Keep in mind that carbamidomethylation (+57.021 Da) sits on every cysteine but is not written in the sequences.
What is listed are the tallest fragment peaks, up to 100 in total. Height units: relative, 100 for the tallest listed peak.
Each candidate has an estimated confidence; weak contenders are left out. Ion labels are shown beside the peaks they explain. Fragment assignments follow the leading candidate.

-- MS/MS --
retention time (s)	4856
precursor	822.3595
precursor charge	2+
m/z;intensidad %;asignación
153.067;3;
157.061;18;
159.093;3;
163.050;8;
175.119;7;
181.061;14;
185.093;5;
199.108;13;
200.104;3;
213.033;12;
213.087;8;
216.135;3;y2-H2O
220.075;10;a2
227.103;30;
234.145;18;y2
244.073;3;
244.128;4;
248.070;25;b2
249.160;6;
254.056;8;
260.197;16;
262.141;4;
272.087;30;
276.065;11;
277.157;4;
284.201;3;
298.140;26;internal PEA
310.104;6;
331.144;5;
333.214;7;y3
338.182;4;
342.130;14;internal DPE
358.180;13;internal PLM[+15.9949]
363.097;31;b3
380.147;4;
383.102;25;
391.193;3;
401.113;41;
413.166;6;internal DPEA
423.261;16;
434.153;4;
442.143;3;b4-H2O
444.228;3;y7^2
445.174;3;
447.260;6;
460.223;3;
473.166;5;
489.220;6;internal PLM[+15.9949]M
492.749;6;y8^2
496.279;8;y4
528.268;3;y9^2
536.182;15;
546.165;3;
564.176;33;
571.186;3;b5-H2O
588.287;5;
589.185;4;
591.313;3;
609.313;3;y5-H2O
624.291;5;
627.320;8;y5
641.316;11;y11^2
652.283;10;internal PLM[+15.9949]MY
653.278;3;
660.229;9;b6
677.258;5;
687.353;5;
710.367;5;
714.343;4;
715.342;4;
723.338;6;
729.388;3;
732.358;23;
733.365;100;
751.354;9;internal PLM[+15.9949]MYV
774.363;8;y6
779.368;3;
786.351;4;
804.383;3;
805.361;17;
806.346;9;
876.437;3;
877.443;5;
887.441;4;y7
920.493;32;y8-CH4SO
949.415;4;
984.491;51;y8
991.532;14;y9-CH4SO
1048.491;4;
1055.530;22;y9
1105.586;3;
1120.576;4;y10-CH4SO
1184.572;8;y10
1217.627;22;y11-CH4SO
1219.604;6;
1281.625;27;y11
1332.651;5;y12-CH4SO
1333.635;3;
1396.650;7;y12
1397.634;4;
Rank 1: SCDPEAPLM[+15.9949]MYVSK 98%
Intensity explained: 41%
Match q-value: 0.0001
Stretches of unproven order: S1-C2, S13-K14

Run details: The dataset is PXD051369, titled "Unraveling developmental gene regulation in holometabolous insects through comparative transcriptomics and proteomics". Taxonomy: Bombyx mori. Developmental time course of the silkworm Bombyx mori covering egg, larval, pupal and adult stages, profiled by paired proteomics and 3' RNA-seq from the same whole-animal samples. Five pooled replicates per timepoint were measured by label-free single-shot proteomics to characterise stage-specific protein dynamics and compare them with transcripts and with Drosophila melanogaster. Sample details: material: whole animal; time: egg, freshly laid (white); stage: egg. Protease: trypsin. The mass spectrometer used was Orbitrap Exploris 480, with HCD as the fragmentation method.